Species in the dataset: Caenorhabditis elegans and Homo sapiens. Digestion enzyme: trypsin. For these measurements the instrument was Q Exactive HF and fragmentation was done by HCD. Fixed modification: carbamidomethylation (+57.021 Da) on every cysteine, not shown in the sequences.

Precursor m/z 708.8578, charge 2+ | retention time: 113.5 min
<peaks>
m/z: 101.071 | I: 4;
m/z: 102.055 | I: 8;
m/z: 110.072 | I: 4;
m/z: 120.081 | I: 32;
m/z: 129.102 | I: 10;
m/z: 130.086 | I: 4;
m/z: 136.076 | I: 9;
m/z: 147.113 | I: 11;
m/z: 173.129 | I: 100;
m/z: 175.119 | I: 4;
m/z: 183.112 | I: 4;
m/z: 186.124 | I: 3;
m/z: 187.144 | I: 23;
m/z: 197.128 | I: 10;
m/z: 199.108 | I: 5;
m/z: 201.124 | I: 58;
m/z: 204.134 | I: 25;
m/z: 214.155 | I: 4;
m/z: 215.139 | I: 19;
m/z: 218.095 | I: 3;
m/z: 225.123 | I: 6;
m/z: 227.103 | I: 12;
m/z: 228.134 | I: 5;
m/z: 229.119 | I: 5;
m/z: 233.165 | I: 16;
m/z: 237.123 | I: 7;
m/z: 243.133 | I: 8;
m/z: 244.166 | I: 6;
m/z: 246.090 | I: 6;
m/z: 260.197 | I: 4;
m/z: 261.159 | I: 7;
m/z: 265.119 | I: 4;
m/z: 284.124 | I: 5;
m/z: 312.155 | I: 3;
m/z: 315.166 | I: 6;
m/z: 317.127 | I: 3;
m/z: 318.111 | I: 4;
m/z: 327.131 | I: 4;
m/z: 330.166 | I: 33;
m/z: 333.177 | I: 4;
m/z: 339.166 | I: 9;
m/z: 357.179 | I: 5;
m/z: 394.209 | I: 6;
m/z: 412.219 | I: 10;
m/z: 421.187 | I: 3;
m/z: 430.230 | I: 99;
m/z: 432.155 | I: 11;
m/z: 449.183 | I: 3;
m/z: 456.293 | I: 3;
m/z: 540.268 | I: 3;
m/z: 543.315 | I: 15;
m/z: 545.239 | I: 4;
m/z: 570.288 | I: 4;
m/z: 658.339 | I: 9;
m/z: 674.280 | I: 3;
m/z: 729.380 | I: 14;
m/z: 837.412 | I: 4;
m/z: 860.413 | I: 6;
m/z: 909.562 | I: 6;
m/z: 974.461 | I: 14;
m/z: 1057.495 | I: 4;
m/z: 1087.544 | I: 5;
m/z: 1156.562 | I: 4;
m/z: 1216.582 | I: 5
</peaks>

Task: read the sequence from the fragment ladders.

Precursor at m/z 708.8578 and 2+, hence neutral mass 1415.701 Da.

y ladder, starting at 19.018 for water plus a proton, read from the C-terminus:
y1 147.113: +128.095 = K
y2 204.134: +57.021 = G
y3 333.177: +129.043 = E
y4 430.230: +97.053 = P
y5 543.315: +113.085 = L/I
y6 658.339: +115.024 = D
y7 729.380: +71.041 = A
y8 860.413: +131.033 = M
y9 974.461: +114.048 = N
y10 1087.544: +113.083 = L/I
y11 1216.582: +129.038 = E
Interval from the last y ion to the full peptide (MH+): 200.13 = possibly L/I + S, or T + V

b series, read from the N-terminus, starting from a proton (1.007):
b2 201.124: +200.117 = possibly L/I + S, or T + V
b3 330.166: +129.042 = E

From these steps alone: {200.117}ELNMADLPEGK. L stands for leucine or isoleucine, which have the same mass.

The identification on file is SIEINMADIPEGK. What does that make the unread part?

200.117: SI, 200.116 by calculation
Calculated mass 1415.697 Da; observed 1415.701 Da.

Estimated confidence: 0.99
Fragment matches:
y1 147.113
y2 204.134
y3 333.177
y4 430.230
y5 543.315
y6 658.339
y7 729.380
y8 860.413
y9 974.461
y10 1087.544
y11 1216.582
b2 201.124
b3 330.166
y1-H2O 129.102
y1-NH3 130.086
y2-H2O 186.124
y3-H2O 315.166
y4-H2O 412.219
b2-H2O 183.112
b3-H2O 312.155
b5-NH3 540.268
a2 173.129
internal-PE-CO 199.108
internal-IE-CO 215.139
internal-NM-CO 218.095
internal-IE-H2O 225.123
internal-PE 227.103
internal-IN 228.134
internal-DI 229.119
internal-IE 243.133
internal-NM 246.090
internal-PEG 284.124
internal-NMA 317.127
internal-MAD 318.111
internal-EIN-H2O 339.166
internal-EIN 357.179
internal-NMAD 432.155
imm(E) 102.055